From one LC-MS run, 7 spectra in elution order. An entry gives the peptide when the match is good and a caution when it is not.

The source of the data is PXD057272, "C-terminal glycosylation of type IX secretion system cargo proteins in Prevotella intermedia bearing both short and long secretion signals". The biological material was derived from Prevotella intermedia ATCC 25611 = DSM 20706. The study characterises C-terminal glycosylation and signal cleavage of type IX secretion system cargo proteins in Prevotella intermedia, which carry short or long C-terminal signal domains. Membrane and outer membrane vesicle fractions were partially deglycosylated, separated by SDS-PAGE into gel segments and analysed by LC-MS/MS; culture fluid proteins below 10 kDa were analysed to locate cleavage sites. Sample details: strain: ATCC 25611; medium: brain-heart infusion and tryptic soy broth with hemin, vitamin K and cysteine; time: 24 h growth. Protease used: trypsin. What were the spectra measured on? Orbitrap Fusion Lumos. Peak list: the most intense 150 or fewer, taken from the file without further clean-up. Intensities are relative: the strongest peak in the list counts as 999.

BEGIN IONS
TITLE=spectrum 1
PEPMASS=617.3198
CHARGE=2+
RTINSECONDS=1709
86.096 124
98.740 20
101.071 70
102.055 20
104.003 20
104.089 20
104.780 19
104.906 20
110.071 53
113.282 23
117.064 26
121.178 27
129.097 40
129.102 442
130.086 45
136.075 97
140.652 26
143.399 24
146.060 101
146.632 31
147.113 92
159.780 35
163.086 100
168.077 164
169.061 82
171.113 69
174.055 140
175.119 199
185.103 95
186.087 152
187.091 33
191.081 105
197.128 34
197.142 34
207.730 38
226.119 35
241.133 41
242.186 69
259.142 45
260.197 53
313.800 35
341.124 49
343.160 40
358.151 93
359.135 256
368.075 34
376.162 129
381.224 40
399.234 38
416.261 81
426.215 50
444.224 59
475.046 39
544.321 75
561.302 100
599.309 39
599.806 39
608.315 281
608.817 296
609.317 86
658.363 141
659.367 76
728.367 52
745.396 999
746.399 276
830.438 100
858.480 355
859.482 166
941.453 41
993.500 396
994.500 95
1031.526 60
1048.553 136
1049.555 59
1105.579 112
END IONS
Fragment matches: 175.119 = y1 | 416.261 = y3 | 544.321 = y4 | 658.363 = y5 | 745.396 = y6 | 858.480 = y7 | 1048.553 = y8 | 1105.579 = y9 | 186.087 = b2 | 376.162 = b3 | 399.234 = y3-17 | 728.367 = y6-17 | 1031.526 = y8-17 | 168.077 = b2-18 | 169.061 = b2-17 | 358.151 = b3-18 | 359.135 = b3-17 | 101.071 = a1 | 608.315 = p-18^2 | 86.096 = imm. L/I | 187.091 = b2 iso1 | 608.817 = p-18^2 iso1 | 609.317 = p-18^2 iso2 | 659.367 = y5 iso1 | 746.399 = y6 iso1 | 859.482 = y7 iso1 | 1049.555 = y8 iso1
Call: QGW[+3.9949]ISNQQLR
How sure: strong, 90%
Not ruled out: n/a
Modifications: oxidation to kynurenine on W3
Calculated mass: 1232.6262 Da
Matched intensity: 59%

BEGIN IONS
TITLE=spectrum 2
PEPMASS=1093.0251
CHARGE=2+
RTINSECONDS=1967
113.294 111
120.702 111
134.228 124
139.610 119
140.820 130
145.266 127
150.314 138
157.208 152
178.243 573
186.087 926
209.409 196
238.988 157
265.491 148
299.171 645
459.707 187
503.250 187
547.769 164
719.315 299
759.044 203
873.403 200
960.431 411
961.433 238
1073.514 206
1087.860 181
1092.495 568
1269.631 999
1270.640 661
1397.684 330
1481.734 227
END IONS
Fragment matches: 873.403 = y7 | 960.431 = y8 | 1073.514 = y9 | 1269.631 = y11 | 1397.684 = y12 | 186.087 = b2 | 299.171 = b3 | 719.315 = y6-17 | 961.433 = y8 iso1 | 1270.640 = y11 iso1
Call: ANIVNEM[+15.9949]QPVISHW[+31.9898]ANASR
How sure: very weak, 35%
Not ruled out: n/a

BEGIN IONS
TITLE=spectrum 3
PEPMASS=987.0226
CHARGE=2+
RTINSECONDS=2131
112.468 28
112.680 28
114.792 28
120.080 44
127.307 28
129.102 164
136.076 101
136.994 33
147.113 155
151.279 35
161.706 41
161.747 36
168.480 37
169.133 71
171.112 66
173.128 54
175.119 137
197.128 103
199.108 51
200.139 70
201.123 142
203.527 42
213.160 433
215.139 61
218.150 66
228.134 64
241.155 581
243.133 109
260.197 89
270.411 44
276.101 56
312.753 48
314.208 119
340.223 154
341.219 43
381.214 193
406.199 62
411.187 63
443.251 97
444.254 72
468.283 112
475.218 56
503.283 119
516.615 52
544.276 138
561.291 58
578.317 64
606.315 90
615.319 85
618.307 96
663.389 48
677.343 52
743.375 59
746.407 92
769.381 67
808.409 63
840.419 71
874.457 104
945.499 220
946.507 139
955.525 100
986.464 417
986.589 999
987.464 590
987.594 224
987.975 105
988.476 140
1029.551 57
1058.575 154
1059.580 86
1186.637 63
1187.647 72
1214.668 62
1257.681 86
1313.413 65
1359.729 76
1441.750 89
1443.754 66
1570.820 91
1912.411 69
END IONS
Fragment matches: 147.113 = y1 | 260.197 = y2 | 503.283 = y4 | 618.307 = y5 | 746.407 = y6 | 874.457 = y7 | 945.499 = y8 | 1058.575 = y9 | 1186.637 = y10 | 1257.681 = y11 | 241.155 = b2 | 340.223 = b3 | 468.283 = b4 | 615.319 = b5 | 129.102 = y1-18 | 808.409 = y14-18^2 | 213.160 = a2 | 200.139 = int. VQ-28 | 215.139 = int. EL-28 | 228.134 = int. VQ | 243.133 = int. EL | 276.101 = int. QM[+15.9949] | 341.219 = int. LVQ | 946.507 = y8 iso1 | 1059.580 = y9 iso1 | 1187.647 = y10 iso1
Call: [+26.0157]-TLVQM[+15.9949]TAQLAQKDNELK
How sure: strong, 85%
Not ruled out: n/a
Modifications: an acetaldehyde adduct on the N-terminus and oxidation on M5
Calculated mass: 1972.0299 Da
Matched intensity: 38%

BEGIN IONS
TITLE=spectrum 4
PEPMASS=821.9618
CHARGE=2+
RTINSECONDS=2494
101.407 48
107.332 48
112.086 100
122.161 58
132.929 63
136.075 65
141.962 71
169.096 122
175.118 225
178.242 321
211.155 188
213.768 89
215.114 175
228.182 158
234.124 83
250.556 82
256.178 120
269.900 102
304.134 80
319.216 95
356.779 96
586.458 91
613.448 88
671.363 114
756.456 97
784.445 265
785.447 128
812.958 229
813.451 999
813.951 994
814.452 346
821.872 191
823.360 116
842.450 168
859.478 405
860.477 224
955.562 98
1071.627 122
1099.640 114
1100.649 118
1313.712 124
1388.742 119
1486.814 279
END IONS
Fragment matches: 175.118 = y1 | 859.478 = y9 | 1071.627 = y11 | 1486.814 = y14 | 256.178 = b2 | 671.363 = b5 | 784.445 = b6 | 215.114 = y2-17 | 842.450 = y9-17 | 228.182 = a2 | 756.456 = a6 | 812.958 = p-18^2 | 813.451 = p-17^2 | 112.086 = imm. R-17 | 785.447 = b6 iso1 | 813.951 = p-17^2 iso1 | 814.452 = p-17^2 iso2 | 860.477 = y9 iso1
Call: RVW[+15.9949]NVIPFVGAGVGR
How sure: weak, 40%
Not ruled out: n/a

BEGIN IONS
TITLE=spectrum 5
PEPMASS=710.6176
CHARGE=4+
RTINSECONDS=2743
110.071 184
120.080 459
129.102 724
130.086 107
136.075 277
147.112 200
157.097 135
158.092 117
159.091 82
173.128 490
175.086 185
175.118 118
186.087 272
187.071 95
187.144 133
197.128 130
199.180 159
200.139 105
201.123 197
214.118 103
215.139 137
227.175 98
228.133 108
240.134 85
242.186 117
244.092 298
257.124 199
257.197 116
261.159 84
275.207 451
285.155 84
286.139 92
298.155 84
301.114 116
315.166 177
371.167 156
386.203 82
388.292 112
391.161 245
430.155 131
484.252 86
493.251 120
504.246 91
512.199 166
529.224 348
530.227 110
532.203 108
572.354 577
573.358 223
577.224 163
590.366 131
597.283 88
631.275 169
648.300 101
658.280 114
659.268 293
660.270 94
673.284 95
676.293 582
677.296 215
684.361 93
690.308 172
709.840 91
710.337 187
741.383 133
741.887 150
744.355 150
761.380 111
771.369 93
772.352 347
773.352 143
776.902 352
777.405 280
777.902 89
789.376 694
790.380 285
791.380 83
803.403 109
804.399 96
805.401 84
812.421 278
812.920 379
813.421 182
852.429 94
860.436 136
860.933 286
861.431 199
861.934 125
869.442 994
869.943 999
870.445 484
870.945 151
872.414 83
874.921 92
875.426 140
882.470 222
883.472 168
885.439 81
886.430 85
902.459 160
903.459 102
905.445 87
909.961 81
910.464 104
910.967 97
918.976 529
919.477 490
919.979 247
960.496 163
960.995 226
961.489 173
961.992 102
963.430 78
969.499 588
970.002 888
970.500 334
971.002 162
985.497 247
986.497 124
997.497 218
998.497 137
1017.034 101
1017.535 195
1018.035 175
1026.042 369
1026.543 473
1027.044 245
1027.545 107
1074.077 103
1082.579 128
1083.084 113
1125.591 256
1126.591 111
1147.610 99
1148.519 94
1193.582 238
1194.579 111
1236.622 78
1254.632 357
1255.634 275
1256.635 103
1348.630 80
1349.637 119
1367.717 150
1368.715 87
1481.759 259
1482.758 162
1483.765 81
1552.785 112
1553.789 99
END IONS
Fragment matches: 147.112 = y1 | 275.207 = y2 | 388.292 = y3 | 590.366 = y4 | 882.470 = y6 | 997.497 = y7 | 1125.591 = y8 | 1254.632 = y9 | 1367.717 = y10 | 684.361 = y10^2 | 1481.759 = y11 | 741.383 = y11^2 | 1552.785 = y12 | 776.902 = y12^2 | 812.421 = y13^2 | 869.442 = y14^2 | 918.976 = y15^2 | 969.499 = y16^2 | 1026.042 = y17^2 | 1082.579 = y18^2 | 157.097 = b2 | 286.139 = b3 | 529.224 = b5 | 676.293 = b6 | 789.376 = b7 | 902.459 = b8 | 130.086 = y1-17 | 257.197 = y2-18 | 572.354 = y4-18 | 1236.622 = y9-18 | 860.436 = y14-18^2 | 860.933 = y14-17^2 | 910.464 = y15-17^2 | 960.496 = y16-18^2 | 960.995 = y16-17^2 | 1017.034 = y17-18^2 | 1017.535 = y17-17^2 | 1074.077 = y18-17^2 | 1147.610 = y19-17^2 | 512.199 = b5-17 | 658.280 = b6-18 | 659.268 = b6-17 | 771.369 = b7-18 | 772.352 = b7-17 | 885.439 = b8-17 | 985.497 = b9-18 | 129.102 = a2 | 648.300 = a6 | 761.380 = a7 | 158.092 = int. NA-28 | 173.128 = int. TV-28 | 186.087 = int. NA | 187.071 = int. GE | 187.144 = int. LT-28 | 197.128 = int. LT-18 | 199.180 = int. IL-28 | 200.139 = int. NI-28 | 201.123 = int. TV | 214.118 = int. VN | 215.139 = int. LT | 227.175 = int. IL | 228.133 = int. NI | 242.186 = int. IK | 244.092 = int. EN | 257.124 = int. NAA | 261.159 = int. FI | 285.155 = int. VNA | 301.114 = int. GEN | 315.166 = int. TVN | 371.167 = int. NAAN | 386.203 = int. TVNA | 391.161 = int. NEF | 430.155 = int. GENE | 504.246 = int. NEFI | 120.080 = imm. F | 136.075 = imm. Y | 159.091 = imm. W | 530.227 = b5 iso1 | 573.358 = y4-18 iso1 | 660.270 = b6-17 iso1 | 677.296 = b6 iso1 | 741.887 = y11^2 iso1 | 773.352 = b7-17 iso1 | 777.405 = y12^2 iso1 | 777.902 = y12^2 iso2 | 790.380 = b7 iso1 | 791.380 = b7 iso2 | 812.920 = y13^2 iso1 | 813.421 = y13^2 iso2 | 861.431 = y14-17^2 iso1 | 861.934 = y14-17^2 iso2 | 869.943 = y14^2 iso1 | 870.445 = y14^2 iso2 | 870.945 = y14^2 iso3 | 883.472 = y6 iso1 | 903.459 = b8 iso1 | 910.967 = y15-17^2 iso1 | 919.477 = y15^2 iso1 | 919.979 = y15^2 iso2 | 961.489 = y16-17^2 iso1 | 961.992 = y16-17^2 iso2 | 970.002 = y16^2 iso1 | 970.500 = y16^2 iso2 | 971.002 = y16^2 iso3 | 986.497 = b9-18 iso1 | 998.497 = y7 iso1 | 1018.035 = y17-17^2 iso1 | 1026.543 = y17^2 iso1 | 1027.044 = y17^2 iso2 | 1027.545 = y17^2 iso3 | 1083.084 = y18^2 iso1 | 1126.591 = y8 iso1 | 1255.634 = y9 iso1 | 1256.635 = y9 iso2 | 1368.715 = y10 iso1 | 1482.758 = y11 iso1 | 1483.765 = y11 iso2 | 1553.789 = y12 iso1
Call: VGENEFILTVNAANIEKDYEW[+15.9949]IKK
How sure: strong, 90%
Not ruled out: n/a
Modifications: oxidation on W21
Calculated mass: 2838.4440 Da
Matched intensity: 88%
Protein's organism: Prevotella intermedia

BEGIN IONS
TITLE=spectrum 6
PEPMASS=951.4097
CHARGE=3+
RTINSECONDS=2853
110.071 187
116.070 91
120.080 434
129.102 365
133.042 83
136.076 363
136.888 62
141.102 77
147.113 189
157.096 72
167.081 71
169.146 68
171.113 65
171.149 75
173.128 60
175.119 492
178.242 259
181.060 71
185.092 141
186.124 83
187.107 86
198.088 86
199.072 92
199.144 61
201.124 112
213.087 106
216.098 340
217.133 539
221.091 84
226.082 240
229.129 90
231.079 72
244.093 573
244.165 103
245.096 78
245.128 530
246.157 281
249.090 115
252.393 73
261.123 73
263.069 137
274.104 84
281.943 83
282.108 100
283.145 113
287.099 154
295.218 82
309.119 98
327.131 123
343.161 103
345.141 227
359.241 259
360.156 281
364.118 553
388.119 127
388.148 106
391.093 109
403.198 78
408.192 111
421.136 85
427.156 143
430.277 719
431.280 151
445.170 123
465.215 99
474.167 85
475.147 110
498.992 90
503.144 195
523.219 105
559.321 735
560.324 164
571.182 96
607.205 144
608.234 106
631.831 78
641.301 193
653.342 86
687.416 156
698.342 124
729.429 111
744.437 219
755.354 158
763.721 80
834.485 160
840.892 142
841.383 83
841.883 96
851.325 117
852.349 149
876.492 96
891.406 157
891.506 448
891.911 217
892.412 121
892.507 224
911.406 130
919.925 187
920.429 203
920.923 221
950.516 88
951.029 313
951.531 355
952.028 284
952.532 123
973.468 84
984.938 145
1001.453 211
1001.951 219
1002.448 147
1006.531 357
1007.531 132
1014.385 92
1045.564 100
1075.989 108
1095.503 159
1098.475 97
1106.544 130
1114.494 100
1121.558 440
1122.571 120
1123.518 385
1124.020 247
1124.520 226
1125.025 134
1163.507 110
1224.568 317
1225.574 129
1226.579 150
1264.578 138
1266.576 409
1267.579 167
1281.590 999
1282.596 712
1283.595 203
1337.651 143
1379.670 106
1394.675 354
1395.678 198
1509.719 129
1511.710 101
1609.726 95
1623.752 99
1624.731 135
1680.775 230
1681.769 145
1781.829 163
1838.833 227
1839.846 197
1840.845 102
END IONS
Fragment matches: 175.119 = y1 | 246.157 = y2 | 359.241 = y3 | 430.277 = y4 | 559.321 = y5 | 744.437 = y6 | 891.506 = y7 | 1006.531 = y8 | 1121.558 = y9 | 1281.590 = y10 | 641.301 = y10^2 | 1394.675 = y11 | 755.354 = y12^2 | 1623.752 = y13 | 1680.775 = y14 | 840.892 = y14^2 | 1781.829 = y15 | 891.406 = y15^2 | 1838.833 = y16 | 919.925 = y16^2 | 1001.453 = y17^2 | 1123.518 = y19^2 | 244.093 = b2 | 345.141 = b3 | 607.205 = b5 | 851.325 = b7 | 1014.385 = b8 | 229.129 = y2-17 | 911.406 = y16-17^2 | 226.082 = b2-18 | 327.131 = b3-18 | 474.167 = b4-18 | 475.147 = b4-17 | 216.098 = a2 | 185.092 = int. DP-28 | 213.087 = int. DP | 217.133 = int. PF-28 | 221.091 = int. YG | 231.079 = int. TM[+15.9949]-18 | 245.128 = int. PF | 249.090 = int. TM[+15.9949] | 263.069 = int. M[+15.9949]D | 287.099 = int. GND | 343.161 = int. NDI | 360.156 = int. DPF | 364.118 = int. TM[+15.9949]D | 388.148 = int. TGND | 391.093 = int. C[+57.0215]DD | 408.192 = int. PFY | 465.215 = int. PFYG | 523.219 = int. DPFY | 120.080 = imm. F | 133.042 = imm. C(cam) | 136.076 = imm. Y | 245.096 = b2 iso1 | 431.280 = y4 iso1 | 560.324 = y5 iso1 | 891.911 = y15^2 iso1 | 892.412 = y15^2 iso2 | 892.507 = y7 iso1 | 920.429 = y16^2 iso1 | 920.923 = y16^2 iso2 | 1001.951 = y17^2 iso1 | 1002.448 = y17^2 iso2 | 1007.531 = y8 iso1 | 1122.571 = y9 iso1 | 1124.020 = y19^2 iso1 | 1124.520 = y19^2 iso2 | 1125.025 = y19^2 iso3 | 1282.596 = y10 iso1 | 1283.595 = y10 iso2 | 1395.678 = y11 iso1 | 1681.769 = y14 iso1 | 1839.846 = y16 iso1 | 1840.845 = y16 iso2
Call: NETM[+15.9949]DPFYGTGNDIC[+57.0215]DDFK[+57.0215]EALAR
How sure: moderate, 70%
Not ruled out: n/a

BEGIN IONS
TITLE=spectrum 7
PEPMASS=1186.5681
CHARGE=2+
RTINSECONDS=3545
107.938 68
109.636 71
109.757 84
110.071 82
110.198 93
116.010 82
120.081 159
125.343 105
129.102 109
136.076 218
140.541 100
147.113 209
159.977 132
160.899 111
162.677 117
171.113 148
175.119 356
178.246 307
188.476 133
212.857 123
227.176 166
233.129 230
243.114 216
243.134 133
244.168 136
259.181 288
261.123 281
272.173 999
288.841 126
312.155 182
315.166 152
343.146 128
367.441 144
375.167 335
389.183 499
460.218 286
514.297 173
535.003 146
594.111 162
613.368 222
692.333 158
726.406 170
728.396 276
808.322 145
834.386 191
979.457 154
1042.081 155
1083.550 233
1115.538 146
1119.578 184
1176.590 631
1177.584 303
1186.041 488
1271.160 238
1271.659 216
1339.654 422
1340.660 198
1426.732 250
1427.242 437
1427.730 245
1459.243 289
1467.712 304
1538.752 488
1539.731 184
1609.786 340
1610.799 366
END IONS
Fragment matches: 175.119 = y1 | 272.173 = y2 | 514.297 = y4 | 613.368 = y5 | 728.396 = y6 | 1119.578 = y9 | 1176.590 = y10 | 1339.654 = y11 | 1467.712 = y12 | 1538.752 = y13 | 1609.786 = y14 | 261.123 = b2 | 375.167 = b3 | 834.386 = b7 | 243.114 = b2-18 | 233.129 = a2 | 243.134 = int. IE | 389.183 = int. PYQ | 460.218 = int. PYQA | 120.081 = imm. F | 136.076 = imm. Y | 1177.584 = y10 iso1 | 1340.660 = y11 iso1 | 1610.799 = y14 iso1
Call: [+42.0106]-FANPYQAAQYGYIDDVIEPR
How sure: strong, 85%
Not ruled out: n/a
Modifications: acetylation on the N-terminus
Calculated mass: 2371.1121 Da
Matched intensity: 52%